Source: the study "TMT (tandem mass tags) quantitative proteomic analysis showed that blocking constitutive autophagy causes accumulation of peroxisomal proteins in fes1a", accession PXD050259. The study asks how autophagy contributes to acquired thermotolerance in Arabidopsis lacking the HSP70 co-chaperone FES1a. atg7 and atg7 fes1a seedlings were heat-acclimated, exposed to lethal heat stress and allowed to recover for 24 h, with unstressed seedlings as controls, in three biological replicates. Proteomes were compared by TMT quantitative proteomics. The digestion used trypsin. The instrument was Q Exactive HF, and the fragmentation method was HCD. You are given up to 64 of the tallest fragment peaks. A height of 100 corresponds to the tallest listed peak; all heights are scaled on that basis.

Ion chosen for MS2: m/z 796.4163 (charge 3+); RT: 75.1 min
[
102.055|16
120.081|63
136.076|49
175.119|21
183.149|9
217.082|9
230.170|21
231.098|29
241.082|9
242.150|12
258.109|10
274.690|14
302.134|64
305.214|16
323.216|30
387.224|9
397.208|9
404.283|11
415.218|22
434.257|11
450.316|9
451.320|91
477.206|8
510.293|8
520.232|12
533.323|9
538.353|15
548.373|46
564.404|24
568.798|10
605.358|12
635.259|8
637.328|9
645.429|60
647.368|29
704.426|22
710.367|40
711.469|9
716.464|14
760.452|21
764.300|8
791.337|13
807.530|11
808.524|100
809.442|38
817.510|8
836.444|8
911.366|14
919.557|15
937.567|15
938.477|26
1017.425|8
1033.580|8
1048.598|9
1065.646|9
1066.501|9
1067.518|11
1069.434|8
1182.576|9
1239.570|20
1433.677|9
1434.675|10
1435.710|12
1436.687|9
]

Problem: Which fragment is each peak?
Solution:
451.320 → y1 +K(+304.21)
548.373 → y2 +P
274.690 → y2 2+
645.429 → y3 +P
323.216 → y3 2+
716.464 → y4 +A
434.257 → b1 +(+304.21)-E
710.367 → b3 +FE
809.442 → b4 +V
938.477 → b5 +E
1067.518 → b6 +E
1239.570 → b8 +DG
102.055 → Imm-E
120.081 → Imm-F
305.214 → intact tag

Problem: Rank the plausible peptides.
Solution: (+304.21)-EFEVEEDGFADVAPPK(+304.21)
Assignment confidence: 99%
Competing matches: n/a